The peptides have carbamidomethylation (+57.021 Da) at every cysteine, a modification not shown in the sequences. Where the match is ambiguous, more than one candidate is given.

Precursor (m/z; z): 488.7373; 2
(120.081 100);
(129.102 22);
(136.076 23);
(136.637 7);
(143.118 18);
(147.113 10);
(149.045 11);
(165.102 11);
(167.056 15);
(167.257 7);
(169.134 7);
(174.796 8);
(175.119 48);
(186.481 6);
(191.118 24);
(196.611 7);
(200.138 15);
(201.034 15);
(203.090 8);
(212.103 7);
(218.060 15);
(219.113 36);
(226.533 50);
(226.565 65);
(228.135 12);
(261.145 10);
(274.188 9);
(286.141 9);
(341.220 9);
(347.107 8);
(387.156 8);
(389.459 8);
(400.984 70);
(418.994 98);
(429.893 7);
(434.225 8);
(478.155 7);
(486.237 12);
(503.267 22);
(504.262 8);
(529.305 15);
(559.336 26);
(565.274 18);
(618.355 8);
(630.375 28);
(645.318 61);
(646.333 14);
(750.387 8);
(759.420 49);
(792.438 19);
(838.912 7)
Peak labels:
y1	175.119
y2	274.188
y4	559.336
y5	630.375
y6	759.420
b2	218.060
Top hit: GCEAWVVR
Match probability: 99%
Other possibilities: none
Modifications: only the fixed ones
Formula: C42H65N13O12S
Calculated mass: 975.4596 Da
Precursor error: +0.4 ppm
Matched intensity: 16%
Bond coverage: 5 of 7
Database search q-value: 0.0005
Observed mass: 975.460 Da
Residues whose order the peaks leave open: G1-C2, W5-V6

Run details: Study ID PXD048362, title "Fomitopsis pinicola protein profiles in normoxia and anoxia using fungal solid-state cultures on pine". The sample is from Fomitopsis pinicola. Digestion enzyme: trypsin. The mass spectrometer was Orbitrap Exploris 480.